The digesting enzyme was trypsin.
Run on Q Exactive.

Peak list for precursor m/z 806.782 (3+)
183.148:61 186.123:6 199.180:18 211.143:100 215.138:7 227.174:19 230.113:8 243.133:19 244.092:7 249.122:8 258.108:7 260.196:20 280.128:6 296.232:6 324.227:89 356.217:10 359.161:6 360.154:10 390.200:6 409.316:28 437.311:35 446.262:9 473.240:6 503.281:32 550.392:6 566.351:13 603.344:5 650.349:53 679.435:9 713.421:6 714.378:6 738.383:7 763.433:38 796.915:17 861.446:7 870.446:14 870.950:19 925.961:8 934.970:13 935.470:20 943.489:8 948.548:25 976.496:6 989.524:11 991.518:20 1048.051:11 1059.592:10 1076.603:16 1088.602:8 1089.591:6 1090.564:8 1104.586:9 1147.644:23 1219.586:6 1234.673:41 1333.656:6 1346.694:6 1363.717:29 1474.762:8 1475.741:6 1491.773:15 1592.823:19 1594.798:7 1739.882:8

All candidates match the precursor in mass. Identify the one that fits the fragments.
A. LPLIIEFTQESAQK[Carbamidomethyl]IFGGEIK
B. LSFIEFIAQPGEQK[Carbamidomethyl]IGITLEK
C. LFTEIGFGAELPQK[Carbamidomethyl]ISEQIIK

Candidate A.

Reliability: 90%
Peak assignments: a2 = 183.15; internal LI-CO = 199.18; b2 = 211.14; internal IE-CO = 215.14; internal LI = 227.17; internal TQ = 230.11; internal IE = 243.13; internal GGE = 244.09; internal FT = 249.12; internal QE = 258.11; y2 = 260.20; a3 = 296.23; b3 = 324.23; internal IIE = 356.22; internal IEF = 390.20; a4 = 409.32; b4 = 437.31; y4 = 446.26; y5 = 503.28; b5 = 550.39; internal PLIIE = 566.35; y6 = 650.35; b6 = 679.44; internal PLIIEF = 713.42; y7 = 763.43; y14^2 = 796.92; y15-H2O^2 = 861.45; y15^2 = 870.45; y15^2 13C = 870.95; y16-H2O^2 = 925.96; y16^2 = 934.97; y16^2 13C = 935.47; y8 = 948.55; y17^2 = 991.52; y18^2 = 1048.05; y9 = 1076.60; y19^2 = 1104.59; y10 = 1147.64; y11 = 1234.67; y12-NH3 = 1346.69; y12 = 1363.72; y13 = 1491.77; y14 = 1592.82; y15 = 1739.88